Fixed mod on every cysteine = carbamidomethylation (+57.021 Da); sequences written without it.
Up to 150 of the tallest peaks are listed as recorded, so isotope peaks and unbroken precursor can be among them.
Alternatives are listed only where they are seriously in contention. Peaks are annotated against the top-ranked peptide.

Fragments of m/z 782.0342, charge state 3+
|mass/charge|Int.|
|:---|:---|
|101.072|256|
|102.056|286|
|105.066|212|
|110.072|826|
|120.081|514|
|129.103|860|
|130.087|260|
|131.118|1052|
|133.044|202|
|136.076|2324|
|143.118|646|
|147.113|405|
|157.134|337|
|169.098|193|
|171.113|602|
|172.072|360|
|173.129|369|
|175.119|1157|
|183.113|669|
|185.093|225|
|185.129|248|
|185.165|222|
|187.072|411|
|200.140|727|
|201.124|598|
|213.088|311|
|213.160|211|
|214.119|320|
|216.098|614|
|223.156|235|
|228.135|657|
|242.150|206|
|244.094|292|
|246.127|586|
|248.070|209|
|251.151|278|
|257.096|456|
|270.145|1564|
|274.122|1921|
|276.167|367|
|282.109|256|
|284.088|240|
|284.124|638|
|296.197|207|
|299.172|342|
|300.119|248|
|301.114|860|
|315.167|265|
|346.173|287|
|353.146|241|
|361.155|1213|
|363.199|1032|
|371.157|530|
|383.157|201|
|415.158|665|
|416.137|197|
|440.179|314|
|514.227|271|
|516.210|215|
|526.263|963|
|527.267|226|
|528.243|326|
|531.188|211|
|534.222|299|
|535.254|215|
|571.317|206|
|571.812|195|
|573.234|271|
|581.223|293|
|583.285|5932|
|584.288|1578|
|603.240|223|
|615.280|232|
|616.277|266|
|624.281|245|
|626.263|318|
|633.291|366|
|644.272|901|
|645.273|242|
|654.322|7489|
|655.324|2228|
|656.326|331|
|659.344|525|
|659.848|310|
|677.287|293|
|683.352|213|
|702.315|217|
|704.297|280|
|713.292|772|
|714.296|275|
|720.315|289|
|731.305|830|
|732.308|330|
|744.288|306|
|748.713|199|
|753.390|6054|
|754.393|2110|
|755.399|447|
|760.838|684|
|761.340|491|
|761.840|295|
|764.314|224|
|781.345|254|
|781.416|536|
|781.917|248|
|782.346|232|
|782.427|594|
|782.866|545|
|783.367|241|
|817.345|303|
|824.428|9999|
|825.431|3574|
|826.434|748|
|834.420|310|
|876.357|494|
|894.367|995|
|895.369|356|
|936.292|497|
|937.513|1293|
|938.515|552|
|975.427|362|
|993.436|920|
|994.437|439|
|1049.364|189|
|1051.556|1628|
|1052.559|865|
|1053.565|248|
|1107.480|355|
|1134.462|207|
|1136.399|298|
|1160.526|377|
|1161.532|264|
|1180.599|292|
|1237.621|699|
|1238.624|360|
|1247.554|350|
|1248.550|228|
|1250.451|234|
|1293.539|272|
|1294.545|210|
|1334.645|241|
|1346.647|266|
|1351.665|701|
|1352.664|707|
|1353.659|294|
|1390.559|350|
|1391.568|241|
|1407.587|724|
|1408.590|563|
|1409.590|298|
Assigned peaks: 175.119 = y1 +R | 276.167 = y2 +T | 363.199 = y3 +S | 526.263 = y4 +Y | 583.285 = y5 +G | 654.322 = y6 +A | 753.390 = y7 +V | 824.428 = y8 +A | 937.513 = y9 +I | 1051.556 = y10 +N | 1180.599 = y11 +E | 1237.621 = y12 +G | 1351.665 = y13 +N | 274.122 = b2 +LC | 361.155 = b3 +S | 573.234 = b5 +PD | 644.272 = b6 +A | 731.305 = b7 +S | 894.367 = b8 +Y | 993.436 = b9 +V | 1107.480 = b10 +N | 1293.539 = b12 +GE | 1407.587 = b13 +N | 346.173 = y3-NH3 | 1334.645 = y13-NH3 | 626.263 = b6-H2O | 713.292 = b7-H2O | 876.357 = b8-H2O | 975.427 = b9-H2O | 1390.559 = b13-NH3 | 246.127 = a2 | 616.277 = a6 | 143.118 = int. AV-CO | 157.134 = int. IA-CO | 171.113 = int. AV | 172.072 = int. NG | 185.093 = int. SP | 185.129 = int. IA | 187.072 = int. DA | 200.140 = int. NI-CO | 213.088 = int. PD | 214.119 = int. VN | 216.098 = int. EN-CO | 228.135 = int. NI | 242.150 = int. AVA | 244.094 = int. EN | 248.070 = int. CS | 282.109 = int. SPD-H2O | 284.124 = int. PDA | 299.172 = int. NIA | 300.119 = int. SPD | 301.114 = int. NGE | 371.157 = int. SPDA | 415.158 = int. NGEN | 534.222 = int. PDASY | 633.291 = int. PDASYV | 102.056 = imm E | 133.044 = imm C(cam) | 136.076 = imm Y | 527.267 = y4 isotope | 584.288 = y5 isotope | 645.273 = b6 isotope | 655.324 = y6 isotope | 656.326 = y6 2nd isotope | 714.296 = b7-H2O isotope | 732.308 = b7 isotope | 754.393 = y7 isotope | 755.399 = y7 2nd isotope | 825.431 = y8 isotope | 826.434 = y8 2nd isotope | 895.369 = b8 isotope | 938.515 = y9 isotope | 994.437 = b9 isotope | 1052.559 = y10 isotope | 1053.565 = y10 2nd isotope | 1238.624 = y12 isotope | 1294.545 = b12 isotope | 1352.664 = y13 isotope | 1353.659 = y13 2nd isotope | 1391.568 = b13-NH3 isotope | 1408.590 = b13 isotope | 1409.590 = b13 2nd isotope
First choice: LCSPDASYVNGENIAVAGYSTR (firm)
PTMs: only the fixed ones | Elemental formula: C99H154N28O36S | Cleavages seen: 19 of 21 | Protein: Dehydrogenase/reductase SDR family member 2, mitochondrial (DHRS2, Q13268) | Protein's organism: Homo sapiens

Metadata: Source organism: Homo sapiens. Conditions of this sample: material: bladder tissue; method: LC-MS/MS, Q Exactive HF. Acquired with HCD fragmentation.